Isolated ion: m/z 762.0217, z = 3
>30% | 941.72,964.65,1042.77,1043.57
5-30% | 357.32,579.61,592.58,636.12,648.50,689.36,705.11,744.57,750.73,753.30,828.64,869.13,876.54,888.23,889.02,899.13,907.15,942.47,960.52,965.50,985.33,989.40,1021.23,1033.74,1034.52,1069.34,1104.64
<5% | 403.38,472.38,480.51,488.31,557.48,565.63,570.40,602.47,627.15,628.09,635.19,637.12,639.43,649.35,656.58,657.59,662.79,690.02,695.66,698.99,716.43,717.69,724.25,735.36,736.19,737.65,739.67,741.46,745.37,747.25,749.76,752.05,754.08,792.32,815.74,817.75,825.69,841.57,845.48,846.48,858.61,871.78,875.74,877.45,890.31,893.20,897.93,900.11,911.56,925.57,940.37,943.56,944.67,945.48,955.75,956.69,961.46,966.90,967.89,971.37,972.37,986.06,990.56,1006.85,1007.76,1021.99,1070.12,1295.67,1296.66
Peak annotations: 357.32 [y3 +PIK]; 488.31 [y4 +M]; 602.47 [y5 +N]; 716.43 [y6 +N]; 845.48 [y7 +E]; 960.52 [y8 +D]; 1295.67 [y11 +DGY]; 705.11 [y12++ +I]; 907.15 [y15++ +YQI]; 1042.77 [y18++ +AAE]; 472.38 [b5]; 876.54 [b8 +YQI]; 1104.64 [b10 +ID]; 899.13 [b16++]; 964.65 [b17++ +M]; 1033.74 [y18-H2O++]; 846.48 [y7 M+1]; 877.45 [b8 M+1]; 961.46 [y8 M+1]; 1296.66 [y11 M+1]
Candidate: AEAAEYQIIDGYDENNMPIK (prob. 0.99)
Monoisotopic mass: 2283.0365 Da
Precursor error: +2.9 ppm
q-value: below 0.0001
Measured neutral mass: 2283.043 Da
Order not shown by the fragments: A1-E2, A3-E5, Y6-I8, G11-Y12, P18-K20

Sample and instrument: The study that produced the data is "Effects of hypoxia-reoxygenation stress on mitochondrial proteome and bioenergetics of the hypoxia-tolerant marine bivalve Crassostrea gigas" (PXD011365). Sample organism: Magallana gigas. Conditions of this sample: material: gill mitochondria; extract: phosphoprotein-enriched mitochondrial proteins. Enzyme used for proteolysis: trypsin. Fragment masses are of low resolution, good to about 0.5 m/z.